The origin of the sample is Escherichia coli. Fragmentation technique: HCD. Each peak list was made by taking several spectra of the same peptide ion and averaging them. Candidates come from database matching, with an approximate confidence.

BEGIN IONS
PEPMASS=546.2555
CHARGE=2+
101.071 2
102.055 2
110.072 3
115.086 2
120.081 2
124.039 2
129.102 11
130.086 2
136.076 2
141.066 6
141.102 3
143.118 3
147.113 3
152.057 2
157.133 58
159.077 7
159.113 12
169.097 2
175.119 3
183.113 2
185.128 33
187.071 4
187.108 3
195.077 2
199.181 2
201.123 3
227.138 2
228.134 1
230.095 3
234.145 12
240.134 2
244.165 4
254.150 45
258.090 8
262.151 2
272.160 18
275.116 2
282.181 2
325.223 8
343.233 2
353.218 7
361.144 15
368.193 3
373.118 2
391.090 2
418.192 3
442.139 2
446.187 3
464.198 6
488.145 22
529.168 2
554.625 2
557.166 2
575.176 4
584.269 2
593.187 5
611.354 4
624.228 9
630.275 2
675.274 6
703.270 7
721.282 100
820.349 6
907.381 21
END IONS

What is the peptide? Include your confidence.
{"ALSVPC[Carbamidomethyl]S[Formyl]DSK": "90%", "ALSVPC[Carbamidomethyl]SDS[Formyl]K": "5%"}
The peaks do not settle the modification site.

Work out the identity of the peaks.
129.102 (y1-H2O) | 130.086 (y1-NH3) | 147.113 (y1) | 157.133 (a2) | 159.113 (internal SV-CO) | 169.097 (internal SV-H2O) | 183.113 (internal LS-H2O) | 185.128 (b2) | 187.108 (internal SV) | 201.123 (internal LS) | 230.095 (internal PC[Carbamidomethyl]-CO) | 234.145 (y2) | 244.165 (a3) | 254.150 (b3-H2O) | 258.090 (internal PC[Carbamidomethyl]) | 272.160 (b3) | 353.218 (b4-H2O) | 361.144 (y6++) | 373.118 (internal PC[Carbamidomethyl]S[Formyl]) | 391.090 (internal C[Carbamidomethyl]S[Formyl]D) | 446.187 (y4-H2O) | 464.198 (y4) | 488.145 (internal PC[Carbamidomethyl]S[Formyl]D) | 575.176 (internal PC[Carbamidomethyl]S[Formyl]DS) | 624.228 (y5) | 703.270 (y6-H2O) | 721.282 (y6) | 820.349 (y7) | 907.381 (y8)